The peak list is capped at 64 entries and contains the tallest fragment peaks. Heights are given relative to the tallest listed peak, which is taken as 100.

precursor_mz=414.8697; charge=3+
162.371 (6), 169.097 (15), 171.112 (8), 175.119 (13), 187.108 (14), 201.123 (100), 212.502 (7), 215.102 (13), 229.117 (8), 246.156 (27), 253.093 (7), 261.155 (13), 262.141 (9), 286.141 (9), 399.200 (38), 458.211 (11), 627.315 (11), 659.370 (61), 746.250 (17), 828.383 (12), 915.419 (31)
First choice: VDISSNDIHDK (confidence 99%)
Calculated mass: 1241.5888 Da
Mass error: -1.2 ppm
Bonds covered: 6 of 10
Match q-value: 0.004
Order not fixed by the main ion series: V1-D2, S5-N6, D7-I8, D10-K11
Labelled peaks: y3 (399.200), y8 (915.419), a2 (187.108), b2 (215.102), y7 (828.383), y8^2 (458.211), y5 (627.315), y2 (262.141)

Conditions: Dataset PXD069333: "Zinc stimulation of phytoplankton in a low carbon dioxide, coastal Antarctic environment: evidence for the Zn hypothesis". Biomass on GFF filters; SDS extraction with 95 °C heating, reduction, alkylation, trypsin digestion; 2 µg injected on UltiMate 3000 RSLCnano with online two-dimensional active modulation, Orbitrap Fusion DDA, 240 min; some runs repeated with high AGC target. Digestion was done with trypsin. Mass spectrometer used: Orbitrap Fusion.